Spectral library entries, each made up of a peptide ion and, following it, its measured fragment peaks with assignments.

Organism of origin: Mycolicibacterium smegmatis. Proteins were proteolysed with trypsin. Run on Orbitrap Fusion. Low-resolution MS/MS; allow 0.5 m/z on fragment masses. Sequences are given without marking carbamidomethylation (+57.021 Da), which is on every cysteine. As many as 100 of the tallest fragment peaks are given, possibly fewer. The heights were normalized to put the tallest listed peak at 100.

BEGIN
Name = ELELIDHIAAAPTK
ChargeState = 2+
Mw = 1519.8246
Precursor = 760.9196
129.21   64 <y1-H2O>, 130.12   33, 131.12   14, 136.02   26, 144.90   16,
147.13   40 <y1>, 157.10   15, 159.19   27, 169.09   33, 171.11   18,
173.12   21, 175.03   36, 181.20   14, 183.13   24, 185.18   15,
186.10   14, 187.19   16, 197.17   48, 199.12   46, 211.13   17,
214.22   18, 215.16   77 <a2>, 223.22   23, 225.01   29, 227.13   26,
230.17   17 <y2-H2O>, 234.20   14, 242.17   16, 243.07   41 <b2>, 244.07   20,
248.20   29 <y2>, 253.10   32, 258.14   24, 284.27   20, 327.18   31,
339.12   20, 345.26   100 <y3>, 354.07   41, 355.11   20, 372.26   39 <b3>,
373.08   27, 410.24   20, 416.21   58 <y4>, 427.38   20, 451.42   18,
460.29   21, 467.33   36 <b4-H2O>, 480.30   18, 487.51   18, 513.32   27,
517.38   35, 519.12   22, 548.49   23, 574.48   24, 575.57   38 <y11++>,
579.37   25, 595.66   19, 608.13   23, 621.18   22, 641.66   18,
657.62   29, 671.36   25 <y7>, 690.36   23, 692.33   26, 708.20   29,
713.55   24 <b6>, 734.40   19, 751.74   31 <prec-H2O++>, 752.62   19, 773.38   16,
791.57   19, 843.57   29, 844.49   25, 845.52   20, 853.52   20,
855.57   36, 856.28   20, 881.97   21, 882.61   23, 905.02   16,
920.24   16, 923.58   36 <y9>, 931.40   26, 960.76   28, 963.45   17,
980.43   28, 981.54   45, 982.75   18, 1034.67   19 <b9>, 1036.65   40 <y10>,
1039.64   21, 1040.66   59, 1041.74   15, 1050.58   14, 1087.67   15 <b10-H2O>,
1105.49   24, 1137.70   17, 1145.58   15, 1149.67   22 <y11>, 1177.55   19
END
Certainty: firm, 99%

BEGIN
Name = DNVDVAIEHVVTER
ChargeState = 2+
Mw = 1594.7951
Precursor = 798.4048
129.10   5, 130.10   4, 136.11   7, 143.12   5, 157.11   6 <y1-H2O>,
159.12   6, 169.12   3, 169.99   3, 171.05   6, 175.12   24 <y1>,
185.07   11, 186.11   7, 187.16   6, 192.99   4, 195.11   5,
201.15   3, 202.16   8 <a2>, 209.16   4, 212.14   11 <b2-H2O>, 213.13   17 <b2-NH3>,
214.13   6, 215.09   13, 229.30   3, 230.09   100 <b2>, 231.12   10,
232.07   4, 235.03   4, 237.13   3, 244.24   4, 249.12   4,
267.16   5, 284.17   15, 286.19   8 <y2-H2O>, 301.16   9 <a3>, 312.14   5 <b3-NH3>,
329.14   23 <b3>, 330.08   6, 355.17   7, 370.65   8, 400.29   5,
405.26   13 <y3>, 426.22   7 <b4-H2O>, 427.09   20 <b4-NH3>, 428.08   5 <b4-NH3 13C>, 444.20   39 <b4>,
445.14   8 <b4 13C>, 491.76   9 <y8++>, 498.16   9, 504.29   18 <y4>, 505.40   7 <y4 13C>,
515.18   8 <a5>, 527.43   12 <y9++>, 543.23   12 <b5>, 550.28   8, 576.95   11 <y10++>,
597.26   9 <b6-NH3>, 603.37   20 <y5>, 604.45   5 <y5 13C>, 614.29   11 <b6>, 634.68   6,
649.28   4, 665.29   4, 684.05   9 <y12++>, 702.38   4, 730.37   5,
740.47   38 <y6>, 741.45   18 <y6 13C>, 742.36   5, 746.72   4, 778.44   4,
789.37   3, 851.36   4, 856.48   7 <b8>, 867.65   3, 869.48   51 <y7>,
870.44   28 <y7 13C>, 871.50   4, 880.42   3, 900.52   4, 909.57   3,
982.54   38 <y8>, 983.56   26 <y8 13C>, 984.60   6, 989.63   3, 993.50   7 <b9>,
994.50   4 <b9 13C>, 1053.62   67 <y9>, 1054.60   47 <y9 13C>, 1055.61   5, 1063.61   5,
1093.53   4, 1119.76   7, 1152.72   20 <y10>, 1153.71   10 <y10 13C>, 1154.60   4,
1250.72   4 <y11-NH3>, 1267.70   28 <y11>, 1268.69   22 <y11 13C>, 1269.75   6, 1366.72   4 <y12>
END
Certainty: firm, 99%

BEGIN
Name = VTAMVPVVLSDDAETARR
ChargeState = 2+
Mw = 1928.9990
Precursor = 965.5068
120.22   7, 129.16   12, 136.14   9, 147.16   9, 156.98   9,
157.99   8, 159.03   8, 169.15   17, 173.05   12, 175.11   50 <y1>,
183.16   24 <b2-H2O>, 185.15   11, 187.20   8, 197.15   13, 199.11   8,
201.13   11 <b2>, 202.14   7, 203.09   19, 213.18   7, 214.06   9,
217.24   7, 228.15   16, 229.10   8, 243.33   9, 245.03   10,
246.16   7, 254.10   68 <b3-H2O>, 272.17   37 <b3>, 288.17   12, 296.22   17,
300.20   10, 304.21   18, 327.23   30, 328.17   10, 375.24   33 <a4>,
385.23   15 <b4-H2O or y3-NH3>, 401.29   11, 403.23   61 <b4>, 404.15   15 <b4 13C>, 409.39   12,
431.24   11, 457.28   10, 474.11   20, 481.39   12, 486.28   9 <y4-NH3>,
500.33   9, 502.30   13 <b5>, 503.34   18 <y4>, 513.31   8, 515.23   11,
547.50   8, 572.16   13, 581.32   9 <b6-H2O>, 601.84   8, 603.62   9,
630.35   12, 631.66   8, 637.15   8, 685.60   14, 686.48   16,
703.38   45 <y6>, 704.51   14 <y6 13C>, 706.20   14, 715.16   100 <y13++>, 715.94   28,
764.51   21 <y14++>, 765.41   11, 796.62   11, 802.55   9, 818.52   23 <y7>,
819.48   13 <y7 13C>, 827.24   12, 855.56   7, 865.72   15, 892.79   10,
916.41   20 <y8-NH3>, 943.76   11, 951.37   10, 956.73   22 <prec-H2O++>, 957.58   26,
967.66   14, 1003.34   8, 1004.42   8, 1037.81   8, 1084.08   7,
1098.49   7, 1116.55   9 <y10-NH3>, 1132.59   11, 1133.59   12 <y10>, 1143.70   7,
1239.57   8, 1254.63   8, 1255.67   10, 1272.65   11, 1273.67   11,
1369.74   9, 1411.83   21, 1412.82   10, 1428.78   9 <y13>, 1429.72   9 <y13 13C>
END
Certainty: firm, 98%

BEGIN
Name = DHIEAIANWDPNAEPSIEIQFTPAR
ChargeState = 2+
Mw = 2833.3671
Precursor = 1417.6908
129.18   10, 147.03   8, 155.04   6, 175.11   13 <y1>, 183.15   10,
185.16   4, 195.13   7, 201.16   4, 209.07   5, 212.12   4,
221.12   4, 223.11   8, 225.15   11 <a2>, 227.31   5, 228.33   6,
234.92   8, 246.10   7 <y2>, 253.07   77 <b2>, 254.15   8, 287.81   6,
313.22   6, 314.22   9, 325.18   13 <y3-H2O>, 326.20   8, 343.19   20 <y3>,
348.23   13 <b3-H2O>, 366.26   45 <b3>, 367.10   8 <b3 13C>, 400.25   11, 426.40   8,
444.36   11 <y4>, 458.27   7, 477.22   7 <b4-H2O>, 479.24   10, 483.39   7,
495.24   41 <b4>, 496.13   10 <b4 13C>, 529.07   9, 540.43   6, 544.30   6,
566.30   100 <b5>, 567.12   26 <b5 13C>, 592.18   11, 608.31   6, 622.32   7,
627.24   8, 644.32   6, 651.39   13 <a6>, 661.49   7, 664.45   6,
679.30   34 <b6>, 716.43   5, 719.40   11 <y6>, 724.72   8, 750.35   16 <b7>,
751.42   14, 779.31   5, 785.18   5, 797.49   8, 808.12   5,
818.27   5, 832.53   7 <y7>, 838.00   10, 850.40   5, 862.12   7,
864.39   13 <b8>, 896.04   7, 919.46   4, 955.54   4, 960.28   4,
965.72   4, 967.45   8, 1015.80   4, 1050.50   6 <b9>, 1051.50   7,
1052.42   5, 1054.23   5, 1060.18   6, 1073.94   4, 1131.67   4,
1137.55   4 <a10>, 1145.81   8, 1148.13   7, 1165.64   8 <b10>, 1166.62   15,
1177.97   5, 1180.78   4, 1188.16   4, 1238.20   6, 1257.14   4,
1258.77   18 <y11>, 1259.57   7, 1260.72   4, 1304.39   5, 1318.70   4,
1331.59   4, 1353.75   5, 1360.25   5 <y24++>, 1376.47   4, 1382.03   5
END
Certainty: firm, 99%